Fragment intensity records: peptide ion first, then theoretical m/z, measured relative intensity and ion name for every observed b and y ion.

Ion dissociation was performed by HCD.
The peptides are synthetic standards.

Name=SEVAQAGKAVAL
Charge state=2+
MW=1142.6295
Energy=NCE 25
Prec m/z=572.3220
132.102|23.3 <y1>
203.139|63.9 <y2>
217.082|53.8 <b2>
316.150|42.7 <b3>
379.232|6.7 <y8 2+>
386.203|6.7 <b8 2+>
387.187|21.0 <b4>
414.751|4.5 <y9 2+>
421.722|30.6 <b9 2+>
464.285|9.9 <y10 2+>
471.256|16.7 <b10 2+>
501.340|4.3 <y5>
506.775|16.6 <b11 2+>
515.246|10.2 <b5>
558.361|34.0 <y6>
586.283|15.8 <b6>
629.398|40.0 <y7>
757.457|28.2 <y8>
771.400|8.0 <b8>
828.494|52.4 <y9>
842.437|50.1 <b9>
927.562|18.4 <y10>
941.505|100.0 <b10>
1012.542|28.2 <b11>

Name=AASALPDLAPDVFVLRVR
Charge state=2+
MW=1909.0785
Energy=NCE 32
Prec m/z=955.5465
143.081|9.0 <b2>
175.119|40.8 <y1>
230.114|30.7 <b3>
274.187|8.2 <y2>
301.151|63.0 <b4>
414.235|29.0 <b5>
430.288|3.6 <y3>
511.287|4.2 <b6>
543.373|3.2 <y4>
550.832|16.0 <y9 2+>
586.351|8.7 <y10 2+>
626.314|5.2 <b7>
642.441|4.4 <y5>
642.893|100.0 <y11 2+>
739.398|7.2 <b8>
748.933|29.1 <y13 2+>
789.509|6.3 <y6>
805.475|4.2 <y14 2+>
810.436|10.4 <b9>
840.993|2.3 <y15 2+>
888.578|61.6 <y7>
1022.515|3.1 <b11>
1100.657|25.4 <y9>
1171.695|10.0 <y10>
1284.779|5.6 <y11>
1496.858|20.6 <y13>
1735.974|2.0 <b17>

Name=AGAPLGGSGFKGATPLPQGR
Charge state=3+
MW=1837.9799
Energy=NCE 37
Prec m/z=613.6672
129.066|26.8 <b2>
175.119|6.1 <y1>
200.103|10.8 <b3>
229.130|7.7 <y4 2+>
232.140|5.7 <y2>
285.672|0.6 <y5 2+>
297.156|5.6 <b4>
334.198|4.1 <y6 2+>
360.199|2.3 <y3>
384.722|0.9 <y7 2+>
410.240|2.3 <b5>
457.252|79.1 <y4>
467.261|1.0 <b6>
512.799|12.0 <y10 2+>
536.283|1.2 <b13 2+>
570.336|8.2 <y5>
586.333|1.8 <y11 2+>
614.844|2.4 <y12 2+>
635.333|0.6 <b15 2+>
658.359|4.9 <y13 2+>
667.389|100.0 <y6>
686.870|6.7 <y14 2+>
715.381|58.5 <y15 2+>
768.436|23.9 <y7>
771.923|31.2 <y16 2+>
820.449|18.4 <y17 2+>
839.473|13.8 <y8>
855.968|0.9 <y18 2+>
884.479|0.6 <y19 2+>
896.495|73.5 <y9>
1024.590|15.5 <y10>
1071.558|0.7 <b13>
1171.658|2.6 <y11>
1228.680|3.5 <y12>
1315.712|1.2 <y13>
1372.733|1.3 <y14>
1429.755|2.9 <y15>

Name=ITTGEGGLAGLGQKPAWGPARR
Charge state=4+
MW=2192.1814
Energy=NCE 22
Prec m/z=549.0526
215.139|26.7 <b2>
316.187|0.4 <b3>
373.208|0.5 <b4>
408.563|0.4 <y11 3+>
455.754|1.1 <y8 2+>
465.265|1.3 <y13 3+>
488.944|1.2 <y14 3+>
502.251|1.5 <b5>
526.639|0.8 <y15 3+>
545.646|4.7 <y16 3+>
564.653|16.1 <y17 3+>
607.667|5.8 <y18 3+>
612.341|3.2 <y11 2+>
616.294|0.5 <b7>
626.675|21.9 <y19 3+>
660.357|100.0 <y20 3+>
668.883|0.7 <y12 2+>
694.040|25.0 <y21 3+>
697.394|5.5 <y13 2+>
732.913|3.4 <y14 2+>
789.455|0.8 <y15 2+>
817.966|0.7 <y16 2+>
846.476|2.1 <y17 2+>
939.508|0.8 <y19 2+>

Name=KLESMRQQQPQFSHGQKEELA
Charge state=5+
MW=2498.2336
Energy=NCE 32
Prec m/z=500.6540
203.139|15.7 <y2>
242.186|8.5 <b2>
291.825|1.8 <b7 3+>
334.511|3.7 <b8 3+>
371.229|8.2 <b3>
373.205|11.3 <b6 2+>
377.198|2.4 <b9 3+>
437.234|38.3 <b7 2+>
456.233|19.2 <y8 2+>
457.561|31.8 <y12 3+>
458.261|8.2 <b4>
461.224|1.7 <y4>
499.749|9.4 <y9 2+>
501.258|100.0 <b12 3+>
501.263|100.0 <b8 2+>
565.293|44.0 <b9 2+>
573.283|35.3 <y10 2+>
589.319|6.9 <y5>
613.819|11.1 <b10 2+>
637.312|8.3 <y11 2+>
677.848|2.9 <b11 2+>
685.839|40.3 <y12 2+>
717.378|2.2 <y6>
745.403|2.4 <b6>
774.399|9.5 <y7>
911.458|3.7 <y8>
998.490|2.3 <y9>
1001.520|3.5 <b8>
1145.559|2.8 <y10>

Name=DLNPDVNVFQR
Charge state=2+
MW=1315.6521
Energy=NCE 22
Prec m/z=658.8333
175.119|2.8 <y1>
229.118|34.3 <b2>
303.178|3.0 <y2>
343.161|36.5 <b3>
439.230|0.2 <y7 2+>
440.214|1.1 <b4>
450.246|11.0 <y3>
487.756|52.7 <y8 2+>
544.778|61.7 <y9 2+>
549.314|3.1 <y4>
555.241|1.5 <b5>
601.320|0.7 <y10 2+>
654.309|3.9 <b6>
663.357|16.8 <y5>
762.426|6.1 <y6>
768.352|0.8 <b7>
867.421|3.4 <b8>
877.453|5.1 <y7>
974.505|100.0 <y8>
1014.489|0.7 <b9>
1088.548|8.3 <y9>
1142.548|0.4 <b10>

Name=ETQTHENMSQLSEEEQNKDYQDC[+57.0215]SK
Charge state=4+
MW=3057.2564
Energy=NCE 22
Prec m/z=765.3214
231.098|3.0 <b2>
234.145|1.0 <y2>
394.175|2.6 <y3>
420.678|2.5 <b7 2+>
472.202|3.0 <y11 3+>
486.198|6.1 <b8 2+>
509.202|2.8 <y4>
522.227|0.8 <y8 2+>
529.714|9.5 <b9 2+>
579.248|3.3 <y9 2+>
587.241|3.8 <y14 3+>
593.743|18.3 <b10 2+>
597.263|0.9 <b5>
624.935|9.2 <y15 3+>
637.261|3.6 <y5>
643.278|4.4 <y10 2+>
650.285|12.7 <b11 2+>
667.622|3.5 <y16 3+>
693.801|3.6 <b12 2+>
696.632|4.5 <y17 3+>
707.799|8.7 <y11 2+>
726.305|0.7 <b6>
740.312|1.7 <y18 3+>
772.320|16.9 <y12 2+>
800.324|2.6 <y6>
836.841|27.4 <y13 2+>
840.348|5.4 <b7>
880.357|100.0 <y14 2+>
900.710|2.2 <y22 3+>
915.351|2.2 <y7>
936.899|52.2 <y15 2+>
943.396|3.5 <y23 3+>
971.389|5.3 <b8>
971.391|5.3 <b24 3+>
1000.929|19.7 <y16 2+>
1044.445|9.2 <y17 2+>
1058.421|3.2 <b9>
1186.479|3.9 <b10>
1299.563|1.0 <b11>

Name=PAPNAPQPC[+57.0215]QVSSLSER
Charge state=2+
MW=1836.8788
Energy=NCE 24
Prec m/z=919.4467
169.097|2.2 <b2>
175.119|3.1 <y1>
380.193|3.6 <b4>
391.194|2.6 <y3>
451.230|18.5 <b5>
676.341|4.6 <b7>
694.335|9.0 <y12 2+>
729.854|4.1 <y13 2+>
835.402|100.0 <y15 2+>
870.920|7.4 <y16 2+>
1162.552|16.6 <y10>
1387.663|27.6 <y12>
1458.701|2.6 <y13>

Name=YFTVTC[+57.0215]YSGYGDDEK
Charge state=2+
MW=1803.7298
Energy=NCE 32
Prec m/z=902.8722
147.113|18.5 <y1>
276.155|21.8 <y2>
311.139|100.0 <b2>
391.182|17.5 <y3>
412.187|47.9 <b3>
506.209|11.4 <y4>
563.231|46.6 <y5>
647.748|8.2 <y11 2+>
726.294|15.4 <y6>
783.316|50.4 <y7>
870.348|73.9 <y8>
1033.411|44.5 <y9>
1193.442|51.7 <y10>
1294.489|91.2 <y11>
1393.558|26.4 <y12>
1494.605|24.1 <y13>

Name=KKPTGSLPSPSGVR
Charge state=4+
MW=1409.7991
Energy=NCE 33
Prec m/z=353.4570
129.102|36.9 <b2 2+>
175.119|44.7 <y1>
257.197|5.7 <b2>
258.150|36.9 <y5 2+>
274.187|6.8 <y2>
300.179|5.5 <b6 2+>
331.209|37.1 <y3>
356.721|27.2 <b7 2+>
405.248|4.3 <b8 2+>
418.241|100.0 <y4>
448.764|3.5 <b9 2+>
455.298|1.1 <b4>
497.290|23.8 <b10 2+>
512.319|2.2 <b5>
515.294|65.8 <y5>
599.351|18.7 <b6>
602.326|5.6 <y6>
712.435|12.9 <b7>